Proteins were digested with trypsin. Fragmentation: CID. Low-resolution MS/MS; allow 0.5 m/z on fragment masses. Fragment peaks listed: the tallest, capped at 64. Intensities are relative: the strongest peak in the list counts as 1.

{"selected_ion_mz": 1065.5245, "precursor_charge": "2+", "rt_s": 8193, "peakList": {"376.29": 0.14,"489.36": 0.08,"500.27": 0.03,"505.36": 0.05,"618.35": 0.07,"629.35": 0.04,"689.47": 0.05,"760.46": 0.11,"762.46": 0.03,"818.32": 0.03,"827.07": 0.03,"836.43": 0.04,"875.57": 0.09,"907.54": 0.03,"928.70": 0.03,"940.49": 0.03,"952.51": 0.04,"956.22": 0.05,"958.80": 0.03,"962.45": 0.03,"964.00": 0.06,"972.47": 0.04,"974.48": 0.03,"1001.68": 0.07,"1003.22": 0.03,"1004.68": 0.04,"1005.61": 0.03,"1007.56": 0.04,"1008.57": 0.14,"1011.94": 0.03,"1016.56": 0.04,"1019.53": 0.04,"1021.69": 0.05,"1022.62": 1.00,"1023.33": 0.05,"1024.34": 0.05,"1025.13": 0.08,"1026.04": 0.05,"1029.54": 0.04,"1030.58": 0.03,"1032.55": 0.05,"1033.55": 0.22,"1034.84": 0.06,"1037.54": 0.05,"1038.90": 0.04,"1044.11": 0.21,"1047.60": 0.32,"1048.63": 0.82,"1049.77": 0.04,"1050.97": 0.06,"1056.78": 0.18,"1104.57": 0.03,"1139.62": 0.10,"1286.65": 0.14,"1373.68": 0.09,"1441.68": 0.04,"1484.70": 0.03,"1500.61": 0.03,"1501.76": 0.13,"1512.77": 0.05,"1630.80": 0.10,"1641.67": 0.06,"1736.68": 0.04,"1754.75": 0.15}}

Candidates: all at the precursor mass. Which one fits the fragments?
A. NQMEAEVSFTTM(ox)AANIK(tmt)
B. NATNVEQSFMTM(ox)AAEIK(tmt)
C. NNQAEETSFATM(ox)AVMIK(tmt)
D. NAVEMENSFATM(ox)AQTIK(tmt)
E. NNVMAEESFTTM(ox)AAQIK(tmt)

B - NATNVEQSFMTM(ox)AAEIK(tmt).

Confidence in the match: high, 99%
Labelled peaks: 376.29: y(1); 489.36: y(2); 500.27: b(5); 618.35: y(3); 629.35: b(6); 689.47: y(4); 760.46: y(5); 907.54: y(6); 974.48: b(9)-NH3; 1008.57: y(7); 1056.78: parent-H2O²⁺; 1104.57: b(10)-H2O; 1139.62: y(8); 1286.65: y(9); 1373.68: y(10); 1441.68: b(13); 1501.76: y(11); 1512.77: b(14); 1630.80: y(12); 1641.67: b(15); 1736.68: b(16)-H2O; 1754.75: b(16)